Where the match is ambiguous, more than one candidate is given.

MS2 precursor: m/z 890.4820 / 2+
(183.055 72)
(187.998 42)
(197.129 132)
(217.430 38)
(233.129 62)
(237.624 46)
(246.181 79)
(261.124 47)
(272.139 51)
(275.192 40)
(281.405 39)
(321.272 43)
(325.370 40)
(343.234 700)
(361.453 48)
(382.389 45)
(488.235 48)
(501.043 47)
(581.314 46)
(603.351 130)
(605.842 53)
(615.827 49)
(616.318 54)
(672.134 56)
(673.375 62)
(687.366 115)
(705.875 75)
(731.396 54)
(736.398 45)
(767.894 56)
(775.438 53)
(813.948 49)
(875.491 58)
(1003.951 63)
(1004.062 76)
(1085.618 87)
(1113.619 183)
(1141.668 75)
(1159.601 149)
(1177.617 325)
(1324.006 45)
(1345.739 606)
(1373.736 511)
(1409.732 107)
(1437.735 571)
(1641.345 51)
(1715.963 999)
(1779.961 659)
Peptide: PGSM(ox)HLRPIATPYPVK
Confidence: 75%
Neutral mass: 1778.949 Da
Identified fragments: 246.181 -> y2, 343.234 -> y3, 603.351 -> y5, 775.438 -> y7, 1141.668 -> y10, 1177.617 -> b11, 1437.735 -> b13, 767.894 -> b14++, 687.366 -> y6-NH3, 731.396 -> b7-CH4SO, 1113.619 -> b11-CH4SO, 1159.601 -> b11-H2O, 1373.736 -> b13-CH4SO, 1409.732 -> a13, 1779.961 -> prec

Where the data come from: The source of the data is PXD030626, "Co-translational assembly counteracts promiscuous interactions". Organism: Saccharomyces cerevisiae. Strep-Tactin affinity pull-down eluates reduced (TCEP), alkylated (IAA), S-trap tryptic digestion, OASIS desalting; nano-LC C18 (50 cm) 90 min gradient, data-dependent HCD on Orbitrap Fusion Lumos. Sample details: material: affinity pull-down eluate. The digestion used trypsin. MS used: Orbitrap Fusion Lumos. Fragment m/z values are singly charged equivalents where a charge could be assigned, and as recorded otherwise.